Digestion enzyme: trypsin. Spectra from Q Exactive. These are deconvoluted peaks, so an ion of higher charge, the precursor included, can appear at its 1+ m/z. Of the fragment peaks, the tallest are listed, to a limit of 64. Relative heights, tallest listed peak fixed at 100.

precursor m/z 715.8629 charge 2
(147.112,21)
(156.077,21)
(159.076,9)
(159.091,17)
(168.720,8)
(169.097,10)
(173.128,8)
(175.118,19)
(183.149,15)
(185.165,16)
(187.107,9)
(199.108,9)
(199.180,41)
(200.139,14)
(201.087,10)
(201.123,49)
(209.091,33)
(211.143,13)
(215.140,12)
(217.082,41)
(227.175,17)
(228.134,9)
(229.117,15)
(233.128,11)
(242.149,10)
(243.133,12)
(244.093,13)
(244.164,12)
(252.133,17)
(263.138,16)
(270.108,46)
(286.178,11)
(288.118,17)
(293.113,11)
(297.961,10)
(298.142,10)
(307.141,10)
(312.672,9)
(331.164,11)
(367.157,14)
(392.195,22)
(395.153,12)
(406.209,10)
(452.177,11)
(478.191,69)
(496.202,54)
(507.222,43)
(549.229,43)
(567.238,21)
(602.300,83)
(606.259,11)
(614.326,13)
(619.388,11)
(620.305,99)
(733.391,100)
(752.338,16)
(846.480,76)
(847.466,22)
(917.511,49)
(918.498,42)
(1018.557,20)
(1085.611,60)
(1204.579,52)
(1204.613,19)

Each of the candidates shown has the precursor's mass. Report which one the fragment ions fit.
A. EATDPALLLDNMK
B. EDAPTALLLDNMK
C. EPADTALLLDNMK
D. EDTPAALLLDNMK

C

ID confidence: 99%
Fragment matches: 147.11 [y1] | 169.10 [int(PA)] | 199.11 [a2] | 199.18 [int(LL-CO)] | 201.12 [int(LD-CO)] | 209.09 [b2-H2O] | 217.08 [int(DT)] | 227.18 [int(LL)] | 229.12 [int(LD)] | 270.11 [int(ADT-H2O)] | 286.18 [int(TAL)] | 288.12 [int(ADT)] | 298.14 [b3] | 392.20 [y3] | 395.15 [b4-H2O] | 496.20 [b5-H2O] | 507.22 [y4] | 567.24 [b6-H2O] | 602.30 [y5-H2O] | 620.31 [y5] | 733.39 [y6] | 846.48 [y7] | 917.51 [y8] | 1018.56 [y9] | 1204.61 [y11]